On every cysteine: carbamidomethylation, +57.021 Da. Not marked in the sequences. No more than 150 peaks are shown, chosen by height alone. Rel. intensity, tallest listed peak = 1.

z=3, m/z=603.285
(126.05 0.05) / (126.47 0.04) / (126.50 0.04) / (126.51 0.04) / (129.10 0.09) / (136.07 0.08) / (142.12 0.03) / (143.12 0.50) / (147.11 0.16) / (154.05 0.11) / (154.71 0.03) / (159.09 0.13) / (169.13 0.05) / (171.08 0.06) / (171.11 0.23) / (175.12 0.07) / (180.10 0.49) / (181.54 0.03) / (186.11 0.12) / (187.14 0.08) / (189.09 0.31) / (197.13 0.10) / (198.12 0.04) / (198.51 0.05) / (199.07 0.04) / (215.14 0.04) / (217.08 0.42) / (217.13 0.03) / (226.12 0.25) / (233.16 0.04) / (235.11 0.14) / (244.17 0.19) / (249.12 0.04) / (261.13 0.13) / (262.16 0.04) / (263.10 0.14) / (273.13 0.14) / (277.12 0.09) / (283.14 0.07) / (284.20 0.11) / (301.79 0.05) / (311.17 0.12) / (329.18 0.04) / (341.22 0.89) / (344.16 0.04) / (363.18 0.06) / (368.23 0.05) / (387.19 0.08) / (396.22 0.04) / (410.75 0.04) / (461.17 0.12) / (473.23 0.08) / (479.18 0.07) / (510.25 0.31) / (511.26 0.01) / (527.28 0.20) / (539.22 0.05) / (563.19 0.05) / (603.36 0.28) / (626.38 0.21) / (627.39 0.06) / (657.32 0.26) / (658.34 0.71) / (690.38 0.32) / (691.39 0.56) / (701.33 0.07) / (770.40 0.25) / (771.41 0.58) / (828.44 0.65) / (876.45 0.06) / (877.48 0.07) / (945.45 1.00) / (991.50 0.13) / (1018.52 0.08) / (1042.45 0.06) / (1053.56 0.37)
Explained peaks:
- y1, 147.11
- y2, 244.17
- y3, 341.22
- y3++, 171.11
- y6, 658.34
- y8, 828.44
- y10, 1053.56
- y10++, 527.28
- b2, 217.08
- b4, 479.18
- y1-H2O, 129.10
- b2-H2O, 199.07
- b4-H2O, 461.17
- a2, 189.09
- int. PQG, 283.14
- int. PQGL, 396.22
Peptide: SEFDFEPQGLESTPPK [0.99]
Modified residues: none
Molecular formula: C81H118N18O29
Cleavages seen: 8 of 15
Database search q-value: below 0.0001
Neutral mass: 1806.833 Da

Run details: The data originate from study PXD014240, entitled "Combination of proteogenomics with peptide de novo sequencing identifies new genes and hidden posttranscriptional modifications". Origin (species): Sordaria macrospora. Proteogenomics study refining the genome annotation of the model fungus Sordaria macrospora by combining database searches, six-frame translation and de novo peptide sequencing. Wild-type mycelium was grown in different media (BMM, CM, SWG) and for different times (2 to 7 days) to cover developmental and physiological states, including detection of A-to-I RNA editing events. Experimental condition: strain: R19027 (wild type); genotype: wild type; genome: PRJNA391581; material: mycelium; time: 7 days; medium: BMM liquid medium; method: trypsin digestion, pH 8. The sample was digested using trypsin.